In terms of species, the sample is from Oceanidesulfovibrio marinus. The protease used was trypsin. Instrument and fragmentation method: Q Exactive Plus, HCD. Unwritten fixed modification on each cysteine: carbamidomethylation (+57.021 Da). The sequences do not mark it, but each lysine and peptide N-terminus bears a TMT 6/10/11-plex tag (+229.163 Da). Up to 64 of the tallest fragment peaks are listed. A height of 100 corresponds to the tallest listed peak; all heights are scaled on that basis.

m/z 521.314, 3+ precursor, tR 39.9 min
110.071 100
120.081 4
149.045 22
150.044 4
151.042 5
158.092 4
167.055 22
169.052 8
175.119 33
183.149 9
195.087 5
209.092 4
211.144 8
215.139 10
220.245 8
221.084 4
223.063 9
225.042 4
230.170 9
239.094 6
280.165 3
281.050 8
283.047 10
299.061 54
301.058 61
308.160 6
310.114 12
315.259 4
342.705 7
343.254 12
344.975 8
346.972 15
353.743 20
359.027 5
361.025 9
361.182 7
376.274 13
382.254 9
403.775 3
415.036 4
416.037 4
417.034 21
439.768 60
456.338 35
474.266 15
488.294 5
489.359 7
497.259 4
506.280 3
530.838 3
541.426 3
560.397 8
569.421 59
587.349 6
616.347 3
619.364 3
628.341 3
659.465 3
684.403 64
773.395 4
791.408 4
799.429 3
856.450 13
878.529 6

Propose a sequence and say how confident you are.
IILHGDPLLADR
Confidence in the match: 99%

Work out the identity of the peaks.
110.071 Imm-H, 158.092 y1-NH3, 175.119 y1, 183.149 int(PL-CO), 195.087 int(HG), 211.144 int(PL), 230.170 whole tag, 310.114 int(HGD), 315.259 a1, 342.705 y6^2, 343.254 b1, 353.743 b4^2, 361.182 y3, 382.254 b5^2, 439.768 b6^2, 456.338 b2, 474.266 y4, 488.294 b7^2, 497.259 y9^2, 541.426 a3, 569.421 b3, 587.349 y5, 684.403 y6, 799.429 y7, 856.450 y8, 878.529 b6

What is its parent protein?
PD-(D/E)XK nuclease family protein (E8L03_05775, A0ABX6NFE1), residues 239 to 250 (shared; other genes: 1).